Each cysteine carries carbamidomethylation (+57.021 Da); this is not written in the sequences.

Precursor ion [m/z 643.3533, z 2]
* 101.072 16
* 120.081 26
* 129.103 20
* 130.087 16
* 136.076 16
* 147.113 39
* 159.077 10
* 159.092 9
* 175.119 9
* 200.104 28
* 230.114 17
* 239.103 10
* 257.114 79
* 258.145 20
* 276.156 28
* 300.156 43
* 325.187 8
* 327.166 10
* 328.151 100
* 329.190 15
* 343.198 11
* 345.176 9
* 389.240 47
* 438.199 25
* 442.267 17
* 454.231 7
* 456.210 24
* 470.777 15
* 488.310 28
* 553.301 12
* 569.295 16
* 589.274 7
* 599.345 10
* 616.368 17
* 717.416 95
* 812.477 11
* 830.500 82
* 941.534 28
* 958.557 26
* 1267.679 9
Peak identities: {"328.151": "b(3)", "717.416": "y(6)", "830.500": "y(7)", "257.114": "b(2)", "389.240": "y(3)", "300.156": "a(3)", "147.113": "y(1)", "200.104": "int AQ", "276.156": "y(2)", "941.534": "y(8)-NH3", "488.310": "y(4)", "958.557": "y(8)", "438.199": "b(4)-H2O", "456.210": "b(4)", "129.103": "y(1)-H2O", "258.145": "y(2)-H2O", "230.114": "int TQ", "442.267": "int LTQV", "616.368": "y(5)", "130.087": "y(1)-NH3", "569.295": "b(5)", "101.072": "immonium Q", "470.777": "y(8)-H2O++", "343.198": "int QLT", "239.103": "b(2)-H2O", "599.345": "y(5)-NH3", "325.187": "int QLT-H2O"}
Interpretation: [+27.9949]-LDAQLTQVLEK, probability 90%
Molecular formula: C56H96N14O20 | Calculated mass: 1284.6925 Da | Precursor mass error: -0.4 ppm | Matched intensity: 85% | Bond coverage: 9 of 10 | Precursor neutral mass: 1284.692 Da

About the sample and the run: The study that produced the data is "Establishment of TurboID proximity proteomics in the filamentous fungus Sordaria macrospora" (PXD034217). The specimen is from Sordaria macrospora. Conditions of this sample: material: mycelium; medium: Sordaria Westergaard's medium with 50 nM biotin and 40 mg/L arginine; time: 4 days growth; treatment: biotin boost 10 µM, 30 min; extract: biotin affinity purification (Strep-Tactin). The proteins underwent trypsin digestion. Mass spectrometer: Q Exactive HF. The peak lists were processed by MaxQuant, which moves fragments of known charge to their 1+ m/z.